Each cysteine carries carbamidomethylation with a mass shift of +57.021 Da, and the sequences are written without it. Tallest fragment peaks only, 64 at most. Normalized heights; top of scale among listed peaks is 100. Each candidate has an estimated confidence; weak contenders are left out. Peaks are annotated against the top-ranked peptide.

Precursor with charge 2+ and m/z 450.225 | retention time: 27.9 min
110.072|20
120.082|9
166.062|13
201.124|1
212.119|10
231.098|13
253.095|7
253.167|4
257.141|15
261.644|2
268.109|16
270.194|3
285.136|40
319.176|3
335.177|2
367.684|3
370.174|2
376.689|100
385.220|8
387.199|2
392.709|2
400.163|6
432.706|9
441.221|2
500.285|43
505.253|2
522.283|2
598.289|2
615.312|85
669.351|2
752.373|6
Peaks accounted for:
y_2 +PD	231.098
y_3 +R	387.199
y_4 +L	500.285
y_5 +D	615.312
y_6 +H	752.373
y_6²⁺	376.689
b_2 +FH	285.136
b_3 +D	400.163
b_5 +LR	669.351
b_5²⁺	335.177
y_3-NH3	370.174
y_5-NH3	598.289
y_6-H2O²⁺	367.684
a_2	257.141
precursor-H2O²⁺	441.221
internal HD	253.095
internal LR	270.194
internal DLR	385.220
internal HDLR	522.283
imm. H	110.072
imm. F	120.082
Call: FHDLRPD [99%]
PTMs: none
Formula: C40H58N12O12
Theoretical neutral mass: 898.4297 Da
Bond coverage: 5 of 6
Order not shown by the fragments: P6-D7

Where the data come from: Sampled organism(s): Homo sapiens. The experiment used HCD for fragmentation.